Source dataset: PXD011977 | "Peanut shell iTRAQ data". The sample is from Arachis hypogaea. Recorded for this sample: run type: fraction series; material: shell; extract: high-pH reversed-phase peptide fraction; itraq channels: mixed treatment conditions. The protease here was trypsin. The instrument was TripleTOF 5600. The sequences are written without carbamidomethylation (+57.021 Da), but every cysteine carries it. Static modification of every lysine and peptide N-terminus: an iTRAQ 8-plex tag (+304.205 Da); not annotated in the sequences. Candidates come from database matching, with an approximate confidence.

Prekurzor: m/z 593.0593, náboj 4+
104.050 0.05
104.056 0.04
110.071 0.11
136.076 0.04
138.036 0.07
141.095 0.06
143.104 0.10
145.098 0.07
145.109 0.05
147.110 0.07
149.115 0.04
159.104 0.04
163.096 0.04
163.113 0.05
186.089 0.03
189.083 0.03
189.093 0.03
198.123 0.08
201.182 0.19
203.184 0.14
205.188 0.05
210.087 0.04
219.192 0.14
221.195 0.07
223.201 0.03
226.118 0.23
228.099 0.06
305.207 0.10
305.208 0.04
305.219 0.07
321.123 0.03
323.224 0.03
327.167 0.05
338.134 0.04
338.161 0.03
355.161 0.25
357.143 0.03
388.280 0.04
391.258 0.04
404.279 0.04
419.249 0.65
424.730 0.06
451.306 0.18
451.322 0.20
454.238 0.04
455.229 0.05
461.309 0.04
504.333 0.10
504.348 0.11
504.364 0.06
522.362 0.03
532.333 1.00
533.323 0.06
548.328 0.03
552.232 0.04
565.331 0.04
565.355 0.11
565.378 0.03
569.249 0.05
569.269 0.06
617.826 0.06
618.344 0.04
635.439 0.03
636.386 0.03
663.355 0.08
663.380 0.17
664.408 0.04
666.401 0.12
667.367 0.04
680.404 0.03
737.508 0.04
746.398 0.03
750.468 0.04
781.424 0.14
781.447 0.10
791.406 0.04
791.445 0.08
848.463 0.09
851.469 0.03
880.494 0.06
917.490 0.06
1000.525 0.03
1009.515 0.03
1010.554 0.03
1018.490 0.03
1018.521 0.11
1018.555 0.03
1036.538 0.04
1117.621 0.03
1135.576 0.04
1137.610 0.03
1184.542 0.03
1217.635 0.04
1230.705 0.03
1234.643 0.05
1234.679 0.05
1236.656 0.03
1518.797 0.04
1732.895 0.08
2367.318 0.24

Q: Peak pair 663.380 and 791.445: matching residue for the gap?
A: The gap equals 128.065 and corresponds to glutamine (Q), which has a residue mass of 128.059.

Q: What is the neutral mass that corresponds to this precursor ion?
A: First m/z − 1.00728, then × 4: 2368.208 Da.

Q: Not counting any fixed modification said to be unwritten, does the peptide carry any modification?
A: No, there is none to report.

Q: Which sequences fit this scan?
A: NLMQGSTVPQEVDTNK (confident)

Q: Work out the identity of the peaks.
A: 104.05 imm. M; 186.09 int(QG); 189.08 int(ST); 198.12 int(PQ-CO); 226.12 int(PQ); 305.21 tag ion; 355.16 int(PQE); 391.26 a1+; 419.25 b1+; 451.32 y1+; 504.35 a2+; 532.33 b2+; 548.33 y2-NH3+; 565.36 y2+; 569.25 int(PQEVD); 617.83 y8++; 663.38 b3+; 666.40 y3+; 667.37 y9++; 781.42 y12-NH3++; 781.45 y4+; 791.45 b4+; 848.46 b5+; 880.49 y5+; 917.49 b6-H2O+; 1009.52 y6+; 1018.52 b7-H2O+; 1036.54 b7+; 1117.62 b8-H2O+; 1135.58 b8+; 1137.61 y7+; 1217.64 y8-NH3+; 1234.64 y8+

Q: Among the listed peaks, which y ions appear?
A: y1, y2, y3, y4, y5, y6, y7, y8 and y9.